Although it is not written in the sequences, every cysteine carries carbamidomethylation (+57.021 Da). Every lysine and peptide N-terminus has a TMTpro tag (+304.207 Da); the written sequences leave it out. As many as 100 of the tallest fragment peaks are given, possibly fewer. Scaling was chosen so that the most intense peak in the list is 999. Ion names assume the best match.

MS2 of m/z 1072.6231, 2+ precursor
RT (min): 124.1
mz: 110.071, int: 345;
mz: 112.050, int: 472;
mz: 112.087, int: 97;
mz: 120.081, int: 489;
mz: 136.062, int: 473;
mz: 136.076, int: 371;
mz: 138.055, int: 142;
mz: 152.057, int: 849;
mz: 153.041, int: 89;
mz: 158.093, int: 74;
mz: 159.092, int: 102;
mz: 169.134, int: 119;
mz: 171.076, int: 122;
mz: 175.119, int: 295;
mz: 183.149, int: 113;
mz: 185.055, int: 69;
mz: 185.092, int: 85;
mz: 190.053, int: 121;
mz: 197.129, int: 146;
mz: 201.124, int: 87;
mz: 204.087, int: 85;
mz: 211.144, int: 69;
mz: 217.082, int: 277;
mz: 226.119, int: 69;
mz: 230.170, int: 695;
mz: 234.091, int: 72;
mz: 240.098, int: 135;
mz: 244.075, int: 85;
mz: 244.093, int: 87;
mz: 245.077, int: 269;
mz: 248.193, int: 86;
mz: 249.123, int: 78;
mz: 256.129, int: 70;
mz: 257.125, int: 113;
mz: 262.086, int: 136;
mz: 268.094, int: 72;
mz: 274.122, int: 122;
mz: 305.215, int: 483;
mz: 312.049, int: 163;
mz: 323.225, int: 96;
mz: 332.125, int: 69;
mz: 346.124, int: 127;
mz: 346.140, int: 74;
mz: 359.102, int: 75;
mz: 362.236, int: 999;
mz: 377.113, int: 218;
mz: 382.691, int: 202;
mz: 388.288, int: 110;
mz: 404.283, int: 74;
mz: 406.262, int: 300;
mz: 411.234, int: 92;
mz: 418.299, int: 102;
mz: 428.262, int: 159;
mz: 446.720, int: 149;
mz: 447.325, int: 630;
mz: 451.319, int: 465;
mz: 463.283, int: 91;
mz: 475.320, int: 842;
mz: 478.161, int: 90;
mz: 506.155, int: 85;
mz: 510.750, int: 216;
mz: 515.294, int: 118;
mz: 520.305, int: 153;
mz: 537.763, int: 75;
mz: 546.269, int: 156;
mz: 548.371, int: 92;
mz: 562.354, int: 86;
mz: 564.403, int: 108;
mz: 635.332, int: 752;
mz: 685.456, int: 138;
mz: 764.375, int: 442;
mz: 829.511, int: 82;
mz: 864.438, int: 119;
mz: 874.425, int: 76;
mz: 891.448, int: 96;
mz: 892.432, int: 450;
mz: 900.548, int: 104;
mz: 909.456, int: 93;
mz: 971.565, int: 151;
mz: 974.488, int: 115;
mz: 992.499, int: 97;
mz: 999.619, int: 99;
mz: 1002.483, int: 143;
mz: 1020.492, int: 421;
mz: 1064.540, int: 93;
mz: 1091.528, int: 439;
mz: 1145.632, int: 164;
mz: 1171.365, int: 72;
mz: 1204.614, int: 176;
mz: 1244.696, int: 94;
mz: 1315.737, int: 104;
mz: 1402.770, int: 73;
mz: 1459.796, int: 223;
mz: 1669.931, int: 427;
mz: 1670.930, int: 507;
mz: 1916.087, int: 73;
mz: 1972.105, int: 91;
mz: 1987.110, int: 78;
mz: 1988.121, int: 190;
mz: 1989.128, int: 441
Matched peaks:
y(1) +R 175.12
y(4) +PVG 428.26
y(5) +S 515.29
y(9) 971.57
y(11) +SS 1145.63
y(12) +V 1244.70
y(13) +A 1315.74
y(14) +S 1402.77
y(15) +G 1459.80
y(17) +PL 1669.93
b(1) +G 362.24
b(2) +L 475.32
b(4) +PL 685.46
b(6) +GS 829.51
b(7) +A 900.55
b(8) +V 999.62
y(1)-NH3 158.09
y(4)-NH3 411.23
a(2) 447.33
immonium R-NH3 112.09
immonium F 120.08
cleaved tag 305.22
y(17) isotope 1670.93
Putative peptide: GLPLGSAVSSPVLFSPVGR
Match probability: 99%
Lower-ranked matches: none in contention
PTMs: only the fixed ones
Molecular formula: C92[13C]7H163N23[15N]2O27
Monoisotopic mass: 2143.2326 Da
Share of listed intensity explained: 31%
Bond coverage: 11 of 18
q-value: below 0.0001
Order not fixed by the main ion series: P3-L4, P11-F14, P16-G18

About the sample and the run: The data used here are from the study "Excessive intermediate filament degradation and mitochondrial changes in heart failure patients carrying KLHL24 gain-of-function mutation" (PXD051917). The sample was prepared from Homo sapiens. Digestion: trypsin. Mass spectrometer Orbitrap Exploris 480, fragmentation HCD.